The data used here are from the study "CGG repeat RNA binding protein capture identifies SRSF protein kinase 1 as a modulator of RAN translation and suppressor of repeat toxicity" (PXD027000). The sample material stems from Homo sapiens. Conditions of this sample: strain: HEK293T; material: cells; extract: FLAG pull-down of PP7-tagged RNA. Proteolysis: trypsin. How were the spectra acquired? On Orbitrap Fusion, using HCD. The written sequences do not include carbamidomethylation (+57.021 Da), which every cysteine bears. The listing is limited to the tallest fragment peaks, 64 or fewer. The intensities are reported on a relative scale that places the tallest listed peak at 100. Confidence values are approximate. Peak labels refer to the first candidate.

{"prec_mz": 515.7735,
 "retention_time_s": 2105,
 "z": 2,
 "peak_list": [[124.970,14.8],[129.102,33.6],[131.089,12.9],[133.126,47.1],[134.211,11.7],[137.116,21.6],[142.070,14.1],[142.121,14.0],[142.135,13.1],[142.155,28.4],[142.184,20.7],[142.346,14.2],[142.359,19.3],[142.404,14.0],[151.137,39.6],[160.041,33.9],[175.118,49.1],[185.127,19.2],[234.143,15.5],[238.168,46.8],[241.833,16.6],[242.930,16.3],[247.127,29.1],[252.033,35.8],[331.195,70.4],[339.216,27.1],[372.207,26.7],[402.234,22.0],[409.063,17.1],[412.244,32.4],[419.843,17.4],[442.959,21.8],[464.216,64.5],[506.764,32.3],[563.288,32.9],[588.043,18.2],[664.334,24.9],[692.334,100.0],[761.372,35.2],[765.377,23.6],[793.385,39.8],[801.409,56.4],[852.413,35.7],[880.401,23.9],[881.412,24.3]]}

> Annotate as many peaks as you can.
151.14,y1 +K[Label:2H(4)]
238.17,y2 +S
339.22,y3 +T
464.22,b4
563.29,b5 +V
692.33,b6 +E
793.39,b7 +T
880.40,b8 +S
133.13,y1-H2O
664.33,y6-H2O
765.38,a7
852.41,a8
506.76,prec-H2O++
881.41,b8 13C

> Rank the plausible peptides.
R[Label:13C(6)]GEDVETSK[Label:2H(4)], very high

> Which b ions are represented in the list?
b4, b5, b6, b7 and b8.

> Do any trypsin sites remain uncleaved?
Zero.

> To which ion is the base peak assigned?
m/z 692.334, ion b6, the first 6 residues (RGEDVE), charge 1+.

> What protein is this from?
Endothelial differentiation-related factor 1 (EDF1, O60869), residues 34 to 42.